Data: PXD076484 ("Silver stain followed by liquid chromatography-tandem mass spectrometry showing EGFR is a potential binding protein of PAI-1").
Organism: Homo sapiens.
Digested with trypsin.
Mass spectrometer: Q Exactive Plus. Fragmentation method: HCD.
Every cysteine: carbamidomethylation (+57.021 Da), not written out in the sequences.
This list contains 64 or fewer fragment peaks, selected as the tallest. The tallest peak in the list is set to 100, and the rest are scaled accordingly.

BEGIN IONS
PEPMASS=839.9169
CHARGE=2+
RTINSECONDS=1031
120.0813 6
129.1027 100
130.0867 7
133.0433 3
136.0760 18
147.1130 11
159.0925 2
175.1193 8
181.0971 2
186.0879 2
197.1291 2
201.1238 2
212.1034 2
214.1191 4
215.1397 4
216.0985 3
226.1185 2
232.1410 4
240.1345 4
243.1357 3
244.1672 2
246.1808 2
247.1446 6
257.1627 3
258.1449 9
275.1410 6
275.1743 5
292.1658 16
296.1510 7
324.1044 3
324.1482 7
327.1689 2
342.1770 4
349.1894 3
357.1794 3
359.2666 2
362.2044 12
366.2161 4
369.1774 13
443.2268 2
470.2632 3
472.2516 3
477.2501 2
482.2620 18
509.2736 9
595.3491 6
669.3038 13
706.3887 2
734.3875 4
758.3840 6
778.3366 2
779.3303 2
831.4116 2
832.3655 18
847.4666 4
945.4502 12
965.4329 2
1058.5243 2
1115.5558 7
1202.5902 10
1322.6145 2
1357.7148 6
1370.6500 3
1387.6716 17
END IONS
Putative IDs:
#1 YKGQSGIIYCFSQK [firm]
Modified residues: only the fixed ones | Molecular formula: C76H115N19O22S | Matched intensity: 70% | Bonds covered: 12 of 13 | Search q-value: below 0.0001 | Source protein: ATP-dependent DNA helicase Q1 (RECQL, P46063) | Species: Homo sapiens | Stretches of unproven order: G6-I7
Interpreted peaks: 147.1130 is y1, 275.1743 is y2, 362.2044 is y3, 509.2736 is y4, 669.3038 is y5, 832.3655 is y6, 945.4502 is y7, 1115.5558 is y9, 1202.5902 is y10, 1387.6716 is y12, 758.3840 is y13++, 292.1658 is b2, 349.1894 is b3, 477.2501 is b4, 734.3875 is b7, 847.4666 is b8, 129.1027 is y1-H2O, 130.0867 is y1-NH3, 257.1627 is y2-H2O, 258.1449 is y2-NH3, 1370.6500 is y12-NH3, 275.1410 is b2-NH3, 706.3887 is a7, 831.4116 is precursor-NH3++, 186.0879 is internal GQ, 216.0985 is internal QS, 324.1044 is internal YC, 120.0813 is Imm-F, 133.0433 is Imm-C(cam), 136.0760 is Imm-Y